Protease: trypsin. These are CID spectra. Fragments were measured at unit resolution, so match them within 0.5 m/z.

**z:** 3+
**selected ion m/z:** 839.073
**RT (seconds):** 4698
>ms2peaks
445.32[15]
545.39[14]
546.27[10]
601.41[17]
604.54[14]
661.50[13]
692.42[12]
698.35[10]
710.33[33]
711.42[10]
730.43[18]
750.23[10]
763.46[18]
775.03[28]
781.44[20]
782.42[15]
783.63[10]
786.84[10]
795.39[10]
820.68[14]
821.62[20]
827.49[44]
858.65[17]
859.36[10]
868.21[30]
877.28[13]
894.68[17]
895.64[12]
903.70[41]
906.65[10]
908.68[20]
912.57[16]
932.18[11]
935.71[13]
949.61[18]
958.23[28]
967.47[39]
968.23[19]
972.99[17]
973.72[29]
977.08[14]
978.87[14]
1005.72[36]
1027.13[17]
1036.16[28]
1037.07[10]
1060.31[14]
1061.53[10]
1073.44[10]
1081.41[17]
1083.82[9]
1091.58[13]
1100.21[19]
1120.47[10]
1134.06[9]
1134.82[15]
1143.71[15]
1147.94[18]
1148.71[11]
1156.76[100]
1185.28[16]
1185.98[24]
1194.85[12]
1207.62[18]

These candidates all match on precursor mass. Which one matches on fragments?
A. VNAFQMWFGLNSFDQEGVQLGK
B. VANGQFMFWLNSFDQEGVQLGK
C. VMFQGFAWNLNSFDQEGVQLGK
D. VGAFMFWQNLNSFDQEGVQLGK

The answer is C. The b and y ion matches total 14 for A, 13 for B, 19 for C and 15 for D.

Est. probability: 99%
Matched peaks: 445.32: y4 | 601.41: y6 | 730.43: y7 | 1120.47: y10 | 1207.62: y11 | 604.54: y11^2 | 661.50: y12^2 | 775.03: y14^2 | 868.21: y15^2 | 903.70: y16^2 | 977.08: y17^2 | 1005.72: y18^2 | 710.33: b6 | 781.44: b7 | 967.47: b8 | 698.35: b12^2 | 958.23: b16^2 | 1036.16: b18^2 | 1100.21: b19^2 | 1156.76: b20^2 | 1185.28: b21^2 | 711.42: b6 13C